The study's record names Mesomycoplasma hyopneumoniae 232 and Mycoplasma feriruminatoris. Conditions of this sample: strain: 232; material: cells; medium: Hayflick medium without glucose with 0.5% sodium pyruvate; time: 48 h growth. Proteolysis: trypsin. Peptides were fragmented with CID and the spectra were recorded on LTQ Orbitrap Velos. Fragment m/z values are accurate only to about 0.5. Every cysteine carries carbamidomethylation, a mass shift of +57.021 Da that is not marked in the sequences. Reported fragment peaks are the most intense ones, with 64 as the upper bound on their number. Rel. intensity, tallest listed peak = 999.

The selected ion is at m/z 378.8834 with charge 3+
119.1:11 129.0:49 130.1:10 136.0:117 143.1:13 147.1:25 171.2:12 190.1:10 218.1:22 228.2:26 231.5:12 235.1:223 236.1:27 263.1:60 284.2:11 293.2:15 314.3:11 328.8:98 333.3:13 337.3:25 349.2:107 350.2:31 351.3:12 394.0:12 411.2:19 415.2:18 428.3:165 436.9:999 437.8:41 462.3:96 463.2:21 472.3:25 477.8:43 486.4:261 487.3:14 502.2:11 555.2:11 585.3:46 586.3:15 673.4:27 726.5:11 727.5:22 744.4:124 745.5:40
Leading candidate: YVKPGQIMAK 0.99
Elemental formula: C52H87N13O13S | Monoisotopic mass: 1133.6267 Da | Error: +1.5 ppm | Bond coverage: 7 of 9 | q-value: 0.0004 | From protein: Pyruvate dehydrogenase E1 component subunit alpha (pdhA, Q601D7) | Organism: Mesomycoplasma hyopneumoniae | Stretches of unproven order: P4-Q6
Fragment matches: 129.0 (y1-H2O); 136.0 (Imm-Y); 147.1 (y1); 218.1 (y2); 235.1 (a2); 263.1 (b2); 337.3 (b6++); 349.2 (y3); 350.2 (y3 M+1); 436.9 (y8++); 462.3 (y4); 463.2 (y4 M+1); 486.4 (y9++); 673.4 (b6); 744.4 (y7); 745.5 (y7 M+1)